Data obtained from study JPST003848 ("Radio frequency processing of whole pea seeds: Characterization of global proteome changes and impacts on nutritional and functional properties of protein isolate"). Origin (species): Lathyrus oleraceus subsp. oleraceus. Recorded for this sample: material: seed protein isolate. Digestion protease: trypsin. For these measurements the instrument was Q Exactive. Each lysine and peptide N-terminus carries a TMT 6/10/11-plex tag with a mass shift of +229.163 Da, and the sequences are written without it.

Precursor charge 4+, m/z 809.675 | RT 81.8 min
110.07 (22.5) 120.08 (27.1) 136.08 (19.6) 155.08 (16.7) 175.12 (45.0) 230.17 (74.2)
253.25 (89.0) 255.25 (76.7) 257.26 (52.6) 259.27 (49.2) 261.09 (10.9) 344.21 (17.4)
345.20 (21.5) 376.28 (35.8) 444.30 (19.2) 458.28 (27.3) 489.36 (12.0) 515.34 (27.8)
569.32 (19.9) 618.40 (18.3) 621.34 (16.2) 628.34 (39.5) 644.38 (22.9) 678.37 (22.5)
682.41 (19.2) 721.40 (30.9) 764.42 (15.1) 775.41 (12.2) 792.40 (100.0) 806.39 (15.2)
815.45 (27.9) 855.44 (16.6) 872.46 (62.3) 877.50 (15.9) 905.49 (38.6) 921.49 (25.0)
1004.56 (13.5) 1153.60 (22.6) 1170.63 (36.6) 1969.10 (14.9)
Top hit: TLAENGGLNAMEIISSLYAEHASGNSK
Certainty: 0.90
Source protein: CCT-theta (KIW84_061193, A0A9D4W3Q5) | Protein's organism: Pisum sativum
Ion assignments: 110.07 (Imm-H); 136.08 (Imm-Y); 230.17 (tag ion); 376.28 (y1); 444.30 (b2); 515.34 (b3); 644.38 (b4); 721.40 (y5); 775.41 (y6-17); 815.45 (b6); 855.44 (b7-17); 872.46 (b7); 1153.60 (b10-17); 1170.63 (b10)